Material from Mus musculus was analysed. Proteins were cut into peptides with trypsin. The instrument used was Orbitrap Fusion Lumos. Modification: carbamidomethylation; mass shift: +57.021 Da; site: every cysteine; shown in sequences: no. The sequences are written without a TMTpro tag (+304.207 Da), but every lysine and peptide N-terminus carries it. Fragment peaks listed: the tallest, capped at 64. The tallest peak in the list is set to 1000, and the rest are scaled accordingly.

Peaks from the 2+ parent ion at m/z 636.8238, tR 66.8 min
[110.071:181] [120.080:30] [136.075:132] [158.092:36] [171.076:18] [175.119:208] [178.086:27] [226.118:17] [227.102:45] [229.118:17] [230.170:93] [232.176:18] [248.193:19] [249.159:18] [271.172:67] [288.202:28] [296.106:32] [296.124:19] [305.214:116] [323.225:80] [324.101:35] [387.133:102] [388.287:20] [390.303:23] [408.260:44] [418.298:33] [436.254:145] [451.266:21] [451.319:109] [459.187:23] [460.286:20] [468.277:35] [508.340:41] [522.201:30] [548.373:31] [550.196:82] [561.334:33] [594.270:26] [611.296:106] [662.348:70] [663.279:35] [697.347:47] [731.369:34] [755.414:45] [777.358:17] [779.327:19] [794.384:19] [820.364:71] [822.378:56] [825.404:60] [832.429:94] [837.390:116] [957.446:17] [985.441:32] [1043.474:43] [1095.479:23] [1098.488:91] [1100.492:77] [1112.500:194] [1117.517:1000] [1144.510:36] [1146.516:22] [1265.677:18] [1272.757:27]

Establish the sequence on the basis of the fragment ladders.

The precursor appears at m/z 636.8238 with charge 2+; its neutral mass is 1271.633 Da.

y ladder as read from the C-terminus, with water plus a proton (19.018) as the base:
y1 175.119: +156.101 = R
y2 288.202: +113.083 = L/I
y3 451.266: +163.064 = Y
y4 611.296: +160.030 = C(+57.02)
y6 837.390: +226.094 = a gap that fits E + P (order open)
Gap between the last y ion and the whole peptide (MH+): 435.25 = M with the terminal +304.21

b ladder as read from the N-terminus, with a proton (1.007) as the base:
b1 436.254: +435.247 = M with the terminal +304.21
b3 662.348: +226.094 = a gap that fits E + P (order open)
b4 822.378: +160.030 = C(+57.02)
b5 985.441: +163.063 = Y
Step from the final b ion to the whole peptide (MH+ - H2O): 269.19 = a gap that fits L/I + R (order open)

So far the sequence reads M(226.094 Da)CYLR, with masses in place of the unread parts. Any L could be I.

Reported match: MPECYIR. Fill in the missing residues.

226.094: PE, 226.095 by calculation
Whole peptide: calculated 1271.633 Da, measured 1271.633.

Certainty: 99%
Fragment ions: 136.08 Y immonium; 158.09 y(1)-NH3; 175.12 y(1); 271.17 y(2)-NH3; 288.20 y(2); 305.21 intact tag; 387.13 int. PEC; 408.26 a(1); 436.25 b(1); 451.27 y(3); 550.20 int. PECY; 594.27 y(4)-NH3; 611.30 y(4); 662.35 b(3); 663.28 int. PECYI; 794.38 a(4); 820.36 y(6)-NH3; 822.38 b(4); 837.39 y(6); 957.45 a(5); 985.44 b(5)